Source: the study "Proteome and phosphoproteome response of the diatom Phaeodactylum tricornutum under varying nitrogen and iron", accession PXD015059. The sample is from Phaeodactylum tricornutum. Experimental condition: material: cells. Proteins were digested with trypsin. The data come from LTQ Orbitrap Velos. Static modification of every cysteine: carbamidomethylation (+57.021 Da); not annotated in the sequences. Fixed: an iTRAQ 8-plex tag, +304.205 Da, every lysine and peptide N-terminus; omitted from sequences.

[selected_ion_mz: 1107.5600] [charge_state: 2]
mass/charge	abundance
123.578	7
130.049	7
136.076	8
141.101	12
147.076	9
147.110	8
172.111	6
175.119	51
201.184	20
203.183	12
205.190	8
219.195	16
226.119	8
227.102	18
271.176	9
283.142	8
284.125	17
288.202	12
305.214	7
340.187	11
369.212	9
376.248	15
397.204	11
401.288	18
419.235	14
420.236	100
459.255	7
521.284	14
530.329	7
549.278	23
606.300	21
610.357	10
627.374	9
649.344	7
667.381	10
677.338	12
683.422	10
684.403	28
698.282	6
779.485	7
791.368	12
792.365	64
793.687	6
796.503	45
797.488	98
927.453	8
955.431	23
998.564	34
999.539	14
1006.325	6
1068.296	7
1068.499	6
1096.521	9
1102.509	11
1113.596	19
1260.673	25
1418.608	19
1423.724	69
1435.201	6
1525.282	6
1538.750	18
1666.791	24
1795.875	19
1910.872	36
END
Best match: N(deam)EGADYFNSDIGPQILR (confident)
From protein: Ribulose bisphosphate carboxylase large chain (rbcL, Q9TK52)
Organism: Phaeodactylum tricornutum
Order not fixed by the main ion series: S9-D10, G12-Q14
Fragment assignments:
  136.08 Y immonium
  175.12 y1
  226.12 internal-PQ
  271.18 y2-NH3
  283.14 internal-GPQ
  288.20 y2
  305.21 cleaved tag
  401.29 y3
  420.24 b1
  521.28 a2
  549.28 b2
  606.30 b3
  649.34 a4
  677.34 b4
  683.42 y6
  779.49 y7-NH3
  792.37 b5
  796.50 y7
  955.43 b6
  998.56 y9
  1102.51 b7
  1418.61 b10